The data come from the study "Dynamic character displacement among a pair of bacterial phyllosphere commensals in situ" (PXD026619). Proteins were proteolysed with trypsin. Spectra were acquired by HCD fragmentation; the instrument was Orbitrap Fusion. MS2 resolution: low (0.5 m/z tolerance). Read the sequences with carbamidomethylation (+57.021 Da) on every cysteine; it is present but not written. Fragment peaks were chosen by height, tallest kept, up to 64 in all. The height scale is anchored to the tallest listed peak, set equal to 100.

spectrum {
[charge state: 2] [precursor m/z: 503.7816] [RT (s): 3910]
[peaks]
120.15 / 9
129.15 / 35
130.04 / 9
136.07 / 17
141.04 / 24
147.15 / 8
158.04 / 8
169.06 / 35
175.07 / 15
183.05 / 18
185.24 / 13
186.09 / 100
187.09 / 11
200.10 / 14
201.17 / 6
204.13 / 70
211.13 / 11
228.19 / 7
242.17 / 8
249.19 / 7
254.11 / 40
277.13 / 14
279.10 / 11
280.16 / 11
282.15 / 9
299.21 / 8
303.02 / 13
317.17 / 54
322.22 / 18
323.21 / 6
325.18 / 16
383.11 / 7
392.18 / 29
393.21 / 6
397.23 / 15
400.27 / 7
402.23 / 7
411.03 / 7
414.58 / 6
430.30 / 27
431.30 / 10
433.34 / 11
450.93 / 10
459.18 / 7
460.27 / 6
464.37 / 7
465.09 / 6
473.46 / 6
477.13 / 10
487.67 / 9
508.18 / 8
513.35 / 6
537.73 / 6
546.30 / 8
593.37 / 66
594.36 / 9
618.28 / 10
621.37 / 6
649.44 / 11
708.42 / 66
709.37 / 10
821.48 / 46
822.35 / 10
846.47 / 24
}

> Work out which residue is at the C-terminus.
Lysine, i.e. K.

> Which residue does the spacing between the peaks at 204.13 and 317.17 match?
Measured gap 113.04 versus residue mass 113.08: a match to leucine or isoleucine (L/I).

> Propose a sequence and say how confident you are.
ANLDYLLGK, near certain

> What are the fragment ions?
y1-H2O (129.15) | imm Y (136.07) | y1 (147.15) | a2 (158.04) | b2-NH3 (169.06) | b2 (186.09) | y2 (204.13) | b3-NH3 (282.15) | y3 (317.17) | b4-NH3 (397.23) | y4 (430.30) | y4 isotope (431.30) | y5 (593.37) | y5 isotope (594.36) | y6 (708.42) | y6 isotope (709.37) | y7 (821.48) | y7 isotope (822.35)

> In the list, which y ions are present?
y1, y2, y3, y4, y5, y6 and y7.